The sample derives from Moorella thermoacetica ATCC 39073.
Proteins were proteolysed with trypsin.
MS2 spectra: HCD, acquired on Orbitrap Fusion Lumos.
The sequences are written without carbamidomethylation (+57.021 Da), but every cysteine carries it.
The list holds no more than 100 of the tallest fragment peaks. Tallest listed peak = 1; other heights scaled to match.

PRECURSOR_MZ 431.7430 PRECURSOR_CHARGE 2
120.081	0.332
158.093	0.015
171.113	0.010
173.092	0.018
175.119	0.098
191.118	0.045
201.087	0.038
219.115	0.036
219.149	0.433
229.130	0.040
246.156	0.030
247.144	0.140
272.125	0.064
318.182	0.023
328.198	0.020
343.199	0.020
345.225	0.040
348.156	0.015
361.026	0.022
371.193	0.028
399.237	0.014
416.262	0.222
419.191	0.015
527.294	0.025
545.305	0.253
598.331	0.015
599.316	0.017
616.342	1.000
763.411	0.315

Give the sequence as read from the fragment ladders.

Precursor record: m/z 431.7430 | charge 2+ | neutral mass 861.471 Da.

In the y series, reading runs from the C-terminus and begins at water plus a proton (19.018):
y1 175.119: +156.101 = R
y2 246.156: +71.037 = A
y3 345.225: +99.069 = V
y4 416.262: +71.037 = A
y5 545.305: +129.043 = E
y6 616.342: +71.037 = A
y7 763.411: +147.069 = F
Subtracting the last y ion from MH+: 99.07 = V

From the N-terminus, the b series, with one proton (1.007) as its origin:
b2 247.144: +246.137 = perhaps F + V (order unknown)
b3 318.182: +71.038 = A

The peptide in the match is VFAEAVAR, at 861.471 Da by calculation.

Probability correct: 99%
Explained peaks:
F immonium: 120.081
y1-NH3: 158.093
int AV: 171.113
int AE-CO: 173.092
y1: 175.119
int FA-CO: 191.118
int AE: 201.087
int FA: 219.115
a2: 219.149
y2: 246.156
b2: 247.144
int AEA: 272.125
b3: 318.182
y3-NH3: 328.198
y3: 345.225
int FAE: 348.156
int AEAV: 371.193
y4-NH3: 399.237
y4: 416.262
int FAEA: 419.191
y5-H2O: 527.294
y5: 545.305
y6-H2O: 598.331
b6-H2O: 599.316
y6: 616.342
y7: 763.411